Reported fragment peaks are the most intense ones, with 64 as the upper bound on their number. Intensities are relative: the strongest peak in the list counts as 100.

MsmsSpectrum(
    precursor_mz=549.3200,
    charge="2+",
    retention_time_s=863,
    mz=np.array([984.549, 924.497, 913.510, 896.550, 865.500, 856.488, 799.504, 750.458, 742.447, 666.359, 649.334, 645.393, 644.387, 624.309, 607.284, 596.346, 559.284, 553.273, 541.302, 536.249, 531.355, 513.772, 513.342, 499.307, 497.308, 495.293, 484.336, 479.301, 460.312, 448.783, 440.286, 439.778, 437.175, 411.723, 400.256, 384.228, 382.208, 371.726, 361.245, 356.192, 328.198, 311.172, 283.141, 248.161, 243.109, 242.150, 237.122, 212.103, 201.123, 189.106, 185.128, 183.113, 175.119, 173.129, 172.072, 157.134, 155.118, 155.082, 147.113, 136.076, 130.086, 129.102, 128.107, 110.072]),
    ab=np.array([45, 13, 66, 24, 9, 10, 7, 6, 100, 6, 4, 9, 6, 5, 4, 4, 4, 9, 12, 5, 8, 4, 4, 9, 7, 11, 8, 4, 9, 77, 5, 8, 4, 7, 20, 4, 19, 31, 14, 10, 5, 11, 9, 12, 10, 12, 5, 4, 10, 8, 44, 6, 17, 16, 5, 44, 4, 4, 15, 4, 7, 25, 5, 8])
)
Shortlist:
1) IAGNPNAVITK (99%)
Modifications: none | Calculated monoisotopic mass: 1096.6241 Da | Precursor mass error: +1.3 ppm | Share of listed intensity explained: 59% | Cleavages seen: 10 of 10 | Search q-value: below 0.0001 | Species: Akkermansia muciniphila | Order not fixed by the main ion series: none
Ion assignments: 147.113 (y_1); 248.161 (y_2); 361.245 (y_3); 460.312 (y_4); 531.355 (y_5); 645.393 (y_6); 742.447 (y_7); 371.726 (y_7²⁺); 856.488 (y_8); 913.510 (y_9); 984.549 (y_10); 185.128 (b_2); 242.150 (b_3); 356.192 (b_4); 129.102 (y_1-H2O); 130.086 (y_1-NH3); 513.342 (y_5-H2O); 157.134 (a_2); 328.198 (a_4); 172.072 (internal GN); 212.103 (internal NP); 243.109 (internal AGN); 283.141 (internal PNA); 382.208 (internal PNAV); 495.293 (internal PNAVI)

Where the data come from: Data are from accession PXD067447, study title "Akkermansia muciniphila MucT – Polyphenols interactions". The sample derives from Akkermansia muciniphila ATCC BAA-835. Conditions of this sample: strain: MucT (ATCC BAA-835); material: cells; medium: basal medium; treatment: vehicle control; time: 21 h. Proteins were subjected to digestion with trypsin. Data were collected with HCD fragmentation on Orbitrap Exploris 480.